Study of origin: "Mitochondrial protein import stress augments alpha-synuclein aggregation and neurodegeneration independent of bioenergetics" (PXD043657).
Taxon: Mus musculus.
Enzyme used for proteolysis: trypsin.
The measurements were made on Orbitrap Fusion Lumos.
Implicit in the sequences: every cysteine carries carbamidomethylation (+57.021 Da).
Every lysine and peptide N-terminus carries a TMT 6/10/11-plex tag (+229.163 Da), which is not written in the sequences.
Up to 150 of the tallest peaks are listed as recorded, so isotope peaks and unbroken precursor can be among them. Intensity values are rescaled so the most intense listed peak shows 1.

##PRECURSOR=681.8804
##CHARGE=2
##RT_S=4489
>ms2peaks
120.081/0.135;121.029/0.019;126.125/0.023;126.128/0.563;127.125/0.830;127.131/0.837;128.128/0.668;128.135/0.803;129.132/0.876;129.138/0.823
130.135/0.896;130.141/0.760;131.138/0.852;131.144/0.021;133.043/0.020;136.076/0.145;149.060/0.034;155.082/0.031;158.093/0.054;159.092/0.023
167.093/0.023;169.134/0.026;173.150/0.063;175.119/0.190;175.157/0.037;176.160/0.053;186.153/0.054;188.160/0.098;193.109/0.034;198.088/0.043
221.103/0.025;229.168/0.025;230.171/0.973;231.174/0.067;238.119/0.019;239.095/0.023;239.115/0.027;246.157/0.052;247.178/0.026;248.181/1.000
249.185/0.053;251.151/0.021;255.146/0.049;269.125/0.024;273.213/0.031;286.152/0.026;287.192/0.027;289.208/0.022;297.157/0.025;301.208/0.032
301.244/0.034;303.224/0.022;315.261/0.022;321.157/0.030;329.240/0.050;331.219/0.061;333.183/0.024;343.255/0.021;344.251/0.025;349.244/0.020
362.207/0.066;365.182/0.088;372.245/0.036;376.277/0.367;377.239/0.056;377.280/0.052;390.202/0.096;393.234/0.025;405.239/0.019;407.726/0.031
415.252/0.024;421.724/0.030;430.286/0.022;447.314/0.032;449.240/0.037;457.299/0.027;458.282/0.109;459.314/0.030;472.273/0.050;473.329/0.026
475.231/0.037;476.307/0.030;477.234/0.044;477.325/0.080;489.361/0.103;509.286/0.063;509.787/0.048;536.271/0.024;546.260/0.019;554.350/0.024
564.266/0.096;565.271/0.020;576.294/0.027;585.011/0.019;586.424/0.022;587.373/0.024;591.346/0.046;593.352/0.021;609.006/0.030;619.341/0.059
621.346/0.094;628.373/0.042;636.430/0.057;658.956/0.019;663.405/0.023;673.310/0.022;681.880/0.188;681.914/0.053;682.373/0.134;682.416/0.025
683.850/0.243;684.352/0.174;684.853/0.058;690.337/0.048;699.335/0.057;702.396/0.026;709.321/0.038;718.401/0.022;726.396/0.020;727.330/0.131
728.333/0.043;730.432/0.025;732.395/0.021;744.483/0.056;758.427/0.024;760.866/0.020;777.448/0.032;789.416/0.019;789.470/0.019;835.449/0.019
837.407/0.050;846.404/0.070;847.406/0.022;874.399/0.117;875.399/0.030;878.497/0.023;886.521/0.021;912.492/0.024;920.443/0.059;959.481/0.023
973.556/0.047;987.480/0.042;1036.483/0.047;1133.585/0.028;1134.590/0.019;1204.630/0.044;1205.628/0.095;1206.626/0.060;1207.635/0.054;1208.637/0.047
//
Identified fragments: 376.277 y1 +K, 489.361 y2 +L, 636.430 y3 +F, 886.521 y5 +SY, 973.556 y6 +S, 390.202 b1 +C, 477.234 b2 +S, 564.266 b3 +S, 727.330 b4 +Y, 874.399 b5 +F, 987.480 b6 +L, 546.260 b3-H2O, 709.321 b4-H2O, 362.207 a1, 449.240 a2, 536.271 a3, 699.335 a4, 846.404 a5, 681.880 precursor++, 120.081 F immonium, 133.043 C(cam) immonium, 136.076 Y immonium, 230.171 intact tag, 126.125 reporter ion, 126.128 reporter ion, 127.125 reporter ion, 127.131 reporter ion, 128.128 reporter ion, 128.135 reporter ion, 129.132 reporter ion, 129.138 reporter ion, 130.135 reporter ion, 130.141 reporter ion, 131.138 reporter ion, 131.144 reporter ion, 231.174 intact tag isotope, 377.280 y1 isotope, 565.271 b3 isotope, 728.333 b4 isotope, 847.406 a5 isotope, 875.399 b5 isotope
Call: CSSYFLK (high, 99%)
Theoretical neutral mass: 1361.7419 Da; Intensity explained: 67%; Backbone bonds with an ion: 6 of 6; From protein: Coiled-coil-helix-coiled-coil-helix domain-containing protein 7 (Chchd7, Q8K2Q5); Protein's organism: Mus musculus; Measured neutral mass: 1361.746 Da; Order taken from the database: none